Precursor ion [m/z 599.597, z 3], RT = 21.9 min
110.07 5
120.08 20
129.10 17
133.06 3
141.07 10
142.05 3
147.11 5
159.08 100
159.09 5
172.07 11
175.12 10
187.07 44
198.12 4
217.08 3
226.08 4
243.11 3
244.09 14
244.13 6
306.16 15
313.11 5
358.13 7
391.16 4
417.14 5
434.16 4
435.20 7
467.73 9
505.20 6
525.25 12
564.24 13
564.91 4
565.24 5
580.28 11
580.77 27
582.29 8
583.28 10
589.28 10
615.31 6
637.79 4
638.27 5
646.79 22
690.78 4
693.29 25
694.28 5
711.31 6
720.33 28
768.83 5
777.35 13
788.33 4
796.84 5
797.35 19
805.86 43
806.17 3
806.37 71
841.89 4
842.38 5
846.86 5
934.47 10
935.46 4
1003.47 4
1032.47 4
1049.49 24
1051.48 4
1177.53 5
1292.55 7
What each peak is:
y1 +R 175.12
y2 +M 306.16
y3 +E 435.20
y4 +E 564.24
y5 +E 693.29
y6 +L 806.37
y7 +K 934.47
y7^2 467.73
y8 +N(deam) 1049.49
y8^2 525.25
y9 +Q 1177.53
y9^2 589.28
y10 +D 1292.55
y10^2 646.79
y11^2 +F 720.33
y12^2 +N 777.35
y13^2 +G 805.86
b2 +DA 187.07
b3 +G 244.09
b4 +N 358.13
b5 +F 505.20
y8-NH3 1032.47
y9-H2O^2 580.28
y9-NH3^2 580.77
y10-H2O^2 637.79
y10-NH3^2 638.27
y11-H2O^2 711.31
y12-NH3^2 768.83
y13-H2O^2 796.84
y13-NH3^2 797.35
b3-H2O 226.08
a2 159.08
GN internal 172.07
AGN internal 243.11
N(deam)K internal 244.13
FDQ internal 391.16
GNFD internal 434.16
immonium F 120.08
Proposed peptide: DAGNFDQN(deam)KLEEEMR
Estimated confidence: 99%
Other possibilities: n/a
Modifications: deamidation on N8 | Elemental formula: C73H113N21O30S | Calculated mass: 1795.7683 Da | Intensity explained: 82% | Bond coverage: 13 of 14 | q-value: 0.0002 | Order taken from the database: D1-A2

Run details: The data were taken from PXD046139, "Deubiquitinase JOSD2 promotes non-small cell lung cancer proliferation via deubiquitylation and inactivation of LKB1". Sample from Homo sapiens. Conditions of this sample: material: cell lysate affinity pull-down. enzyme=trypsin. Spectra were acquired by HCD fragmentation; the instrument was Q Exactive Plus.